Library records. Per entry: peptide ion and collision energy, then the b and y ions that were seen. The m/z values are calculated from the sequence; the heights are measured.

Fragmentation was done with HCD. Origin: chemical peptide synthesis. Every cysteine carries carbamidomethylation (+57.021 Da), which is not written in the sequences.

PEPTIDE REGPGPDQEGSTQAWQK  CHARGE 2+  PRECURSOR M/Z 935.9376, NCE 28
(147.113, 9) <y1>
(275.171, 40) <y2>
(286.151, 36) <b2>
(461.251, 51) <y3>
(532.288, 41) <y4>
(705.816, 66) <b14++>
(709.326, 100) <b7>
(798.856, 58) <b15++>
(862.885, 83) <b16++>
(905.448, 30) <y8>
(966.428, 29) <b9>
(1110.481, 12) <b11>
(1162.549, 45) <y10>
(1211.529, 12) <b12>
(1339.587, 26) <b13>
(1410.624, 49) <b14>
(1596.704, 29) <b15>

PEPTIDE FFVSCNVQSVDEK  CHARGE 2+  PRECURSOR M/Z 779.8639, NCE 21
(147.113, 5) <y1>
(276.155, 13) <y2>
(295.144, 100) <b2>
(391.182, 33) <y3>
(394.213, 34) <b3>
(481.245, 8) <b4>
(490.251, 7) <y4>
(539.745, 5) <y9++>
(577.283, 31) <y5>
(583.261, 7) <y10++>
(632.796, 43) <y11++>
(641.275, 4) <b5>
(705.341, 26) <y6>
(706.330, 16) <y12++>
(755.318, 4) <b6>
(804.410, 9) <y7>
(854.387, 11) <b7>
(918.453, 19) <y8>
(982.445, 10) <b8>
(1069.477, 2) <b9>
(1078.483, 26) <y9>
(1165.515, 100) <y10>
(1168.546, 5) <b10>
(1264.584, 49) <y11>
(1283.573, 6) <b11>
(1411.652, 1) <y12>
(1412.615, 3) <b12>

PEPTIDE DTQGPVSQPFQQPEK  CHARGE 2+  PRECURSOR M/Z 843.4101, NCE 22
(147.113, 6) <y1>
(217.082, 5) <b2>
(276.155, 2) <y2>
(345.140, 8) <b3>
(373.208, 76) <y3>
(402.162, 23) <b4>
(499.215, 2) <b5>
(501.267, 22) <y4>
(598.283, 23) <b6>
(629.325, 8) <y5>
(642.833, 29) <y11++>
(671.344, 34) <y12++>
(685.315, 11) <b7>
(735.373, 35) <y13++>
(776.394, 3) <y6>
(785.897, 3) <y14++>
(813.374, 29) <b8>
(873.446, 100) <y7>
(1001.505, 15) <y8>
(1057.495, 3) <b10>
(1088.537, 39) <y9>
(1185.553, 6) <b11>
(1187.605, 3) <y10>
(1284.658, 21) <y11>
(1313.612, 16) <b12>
(1341.680, 24) <y12>
(1539.707, 1) <b14>